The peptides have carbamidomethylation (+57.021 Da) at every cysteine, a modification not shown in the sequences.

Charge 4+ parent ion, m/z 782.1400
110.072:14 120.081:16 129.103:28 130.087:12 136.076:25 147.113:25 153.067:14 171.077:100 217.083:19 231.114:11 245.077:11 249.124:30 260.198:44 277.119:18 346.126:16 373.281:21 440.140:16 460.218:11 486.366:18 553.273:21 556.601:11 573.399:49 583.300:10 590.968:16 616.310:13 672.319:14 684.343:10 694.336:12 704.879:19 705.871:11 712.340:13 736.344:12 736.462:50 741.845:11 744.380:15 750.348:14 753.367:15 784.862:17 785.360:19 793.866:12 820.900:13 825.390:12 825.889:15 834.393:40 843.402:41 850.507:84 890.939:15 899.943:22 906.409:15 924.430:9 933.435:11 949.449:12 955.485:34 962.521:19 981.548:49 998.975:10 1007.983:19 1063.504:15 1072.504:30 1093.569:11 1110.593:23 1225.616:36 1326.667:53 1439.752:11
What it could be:
- EFIANHPDYK[Acetyl]QDSVITDEMNYSLILK, probability 0.85
- [Acetyl]-EFIANHPDYKQDSVITDEMNYSLILK, probability 0.10
Too few site-determining ions to place the modification firmly.
Mods: acetylation on K10
Intensity explained: 52%
Cleavages seen: 15 of 25
Source protein: Glutamate--cysteine ligase catalytic subunit (GCLC, P48506)
Residues: 579-604
Observed mass: 3124.531 Da
Residues the ladder does not order: E1-F2, I3-H6, P7-D8, Y9-V14
Ions assigned (first sequence):
* 110.07 = Imm-H
* 120.08 = Imm-F
* 129.10 = y1-H2O
* 130.09 = y1-NH3
* 136.08 = Imm-Y
* 147.11 = y1
* 217.08 = internal TD
* 245.08 = internal DE
* 249.12 = a2
* 260.20 = y2
* 277.12 = b2
* 346.13 = internal TDE
* 373.28 = y3
* 486.37 = y4
* 573.40 = y5
* 694.34 = b6-H2O
* 712.34 = b6
* 736.46 = y6
* 741.85 = b12-H2O++
* 785.36 = b13-H2O++
* 850.51 = y7
* 906.41 = b8-H2O
* 924.43 = b8
* 981.55 = y8
* 1093.57 = y9-NH3
* 1110.59 = y9
* 1225.62 = y10
* 1326.67 = y11
* 1439.75 = y12

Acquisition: The sample is from Homo sapiens. Proteins were cut into peptides with trypsin. Fragmentation: HCD.